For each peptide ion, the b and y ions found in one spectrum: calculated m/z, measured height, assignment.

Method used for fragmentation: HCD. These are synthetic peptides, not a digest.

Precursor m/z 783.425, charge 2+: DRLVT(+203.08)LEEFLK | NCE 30
147.11 100 y1
260.20 68 y2
272.14 9 b2
385.22 4 b3
407.27 46 y3
484.29 9 b4
536.31 31 y4
665.35 8 y5
725.91 66 y10^2+
778.43 6 y6
788.41 2 b5
901.50 4 b6
1030.54 22 b7
1159.58 42 b8
1294.71 4 y9
1306.65 51 b9
1419.74 45 b10

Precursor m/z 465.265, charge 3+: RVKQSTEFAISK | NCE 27
147.11 47 y1
234.14 100 y2
256.18 30 b2
256.67 24 b4^2+
283.17 4 y5^2+
300.18 19 b5^2+
347.23 24 y3
350.71 7 b6^2+
384.27 59 b3
398.22 7 y7^2+
415.23 24 b7^2+
418.27 37 y4
488.76 16 b8^2+
512.33 23 b4
524.28 55 b9^2+
565.33 83 y5
569.81 3 y10^2+
580.82 19 b10^2+
599.36 11 b5
624.34 13 b11^2+
694.38 64 y6
700.41 5 b6
795.42 35 y7
829.45 12 b7
882.46 36 y8
976.52 3 b8
1010.52 2 y9
1047.56 20 b9

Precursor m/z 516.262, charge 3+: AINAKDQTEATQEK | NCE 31
147.11 9 y1
185.13 56 b2
276.16 14 y2
288.65 1 y5^2+
403.70 2 y7^2+
404.21 11 y3
421.72 2 b8^2+
498.30 3 b5
505.26 32 y4
576.30 63 y5
589.29 6 y10^2+
613.33 3 b6
624.81 20 y11^2+
681.83 100 y12^2+
705.34 42 y6
738.37 4 y13^2+
741.39 4 b7
806.39 33 y7
842.44 2 b8
934.45 12 y8
1049.47 46 y9

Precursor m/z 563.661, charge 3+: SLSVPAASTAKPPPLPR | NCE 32
201.12 21 b2
272.17 2 y2
288.16 11 b3
338.71 5 y6^2+
482.31 2 y4
532.32 2 y10^2+
567.84 5 y11^2+
579.36 5 y5
603.35 4 y12^2+
651.88 100 y13^2+
676.41 57 y6
701.41 6 y14^2+
744.93 26 y15^2+
804.51 8 y7
875.55 5 y8
976.59 4 y9
1063.63 4 y10
1134.66 2 y11
1205.70 1 y12
1302.75 2 y13

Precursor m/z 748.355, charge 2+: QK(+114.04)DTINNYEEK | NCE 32
147.11 30 y1
276.16 39 y2
371.20 10 b2
405.20 21 y3
568.26 35 y4
682.30 37 y5
684.33 11 y10^2+
796.35 100 y6
909.43 39 y7
1010.48 42 y8
1125.51 85 y9

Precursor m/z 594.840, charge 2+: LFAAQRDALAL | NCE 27
132.10 41 y1
203.14 80 y2
261.16 63 b2
316.22 4 y3
332.20 25 b3
401.71 6 b7^2+
403.23 4 b4
437.23 38 b8^2+
464.76 3 y9^2+
493.77 30 b9^2+
529.29 14 b10^2+
538.30 6 y10^2+
658.39 10 y6
687.39 5 b6
786.45 17 y7
802.42 7 b7
857.48 35 y8
873.46 50 b8
928.52 100 y9
986.54 74 b9
1057.58 26 b10
1075.59 12 y10

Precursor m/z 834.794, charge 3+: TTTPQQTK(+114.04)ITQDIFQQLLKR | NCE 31
175.12 15 y1
203.10 18 b2
303.21 12 y2
416.30 19 y3
523.33 13 y8^2+
529.38 10 y4
657.44 27 y5
695.40 28 y11^2+
785.50 37 y6
873.01 17 y13^2+
923.53 26 y14^2+
932.57 74 y7
987.56 26 y15^2+
1045.65 18 y8
1100.12 100 y17^2+
1150.64 14 y18^2+
1160.68 35 y9
1288.74 21 y10
1389.78 25 y11
1502.87 14 y12

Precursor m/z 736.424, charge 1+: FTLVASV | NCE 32
205.12 52 y2
249.12 91 b2
276.16 17 y3
362.21 100 b3
375.22 9 y4
461.28 52 b4
532.31 13 b5

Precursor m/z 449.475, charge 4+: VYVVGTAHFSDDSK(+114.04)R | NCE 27
175.12 2 y1
252.65 1 y3^2+
263.14 34 b2
362.21 5 b3
417.26 2 y2
426.53 2 y10^3+
478.56 3 y12^3+
504.29 7 y3
553.25 13 y8^2+
588.77 7 y9^2+
619.32 5 y4
639.30 21 y10^2+
667.81 100 y11^2+
689.82 3 b13^2+
717.34 66 y12^2+
734.34 4 y5
766.88 6 y13^2+
821.37 13 y6
968.44 15 y7
1105.50 2 y8

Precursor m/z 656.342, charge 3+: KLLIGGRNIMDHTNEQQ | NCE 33
147.08 100 y1
242.19 15 b2
275.14 11 y2
355.27 13 b3
468.35 4 b4
518.22 2 y4
606.35 7 b11^2+
674.88 7 b12^2+
725.40 6 b13^2+
750.34 6 y13^2+
756.33 4 y6
782.42 9 b14^2+
806.88 6 y14^2+
846.95 19 b15^2+
863.42 13 y15^2+
910.98 7 b16^2+
919.96 7 y16^2+
1211.69 6 b11